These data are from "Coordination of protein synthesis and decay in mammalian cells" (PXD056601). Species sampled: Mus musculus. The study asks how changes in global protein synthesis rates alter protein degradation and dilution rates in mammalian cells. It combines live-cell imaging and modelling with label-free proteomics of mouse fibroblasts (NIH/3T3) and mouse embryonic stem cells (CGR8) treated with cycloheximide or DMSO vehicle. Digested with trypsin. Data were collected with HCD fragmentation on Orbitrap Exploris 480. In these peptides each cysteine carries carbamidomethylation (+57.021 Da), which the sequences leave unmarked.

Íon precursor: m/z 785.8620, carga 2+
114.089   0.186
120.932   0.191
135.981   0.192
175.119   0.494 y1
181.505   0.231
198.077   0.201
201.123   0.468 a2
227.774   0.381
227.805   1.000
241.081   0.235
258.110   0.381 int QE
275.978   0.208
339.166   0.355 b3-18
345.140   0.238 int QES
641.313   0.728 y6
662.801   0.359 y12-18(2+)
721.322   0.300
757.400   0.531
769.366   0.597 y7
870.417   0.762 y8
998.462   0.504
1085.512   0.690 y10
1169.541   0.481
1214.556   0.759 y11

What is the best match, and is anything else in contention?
{"EVQESQTQGSQGHR": 0.98}

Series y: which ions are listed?
y1, y6, y7, y8, y10 and y11.

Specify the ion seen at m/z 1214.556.
That's y11 at m/z 1214.556, in other words the last 11 residues (ESQTQGSQGHR), charge 1+.

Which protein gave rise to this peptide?
Rho GTPase-activating protein 31 (Arhgap31, A6X8Z5), residues 912 to 925.

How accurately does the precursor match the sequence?
The error is -2.4 ppm relative to the theoretical m/z of 785.8639.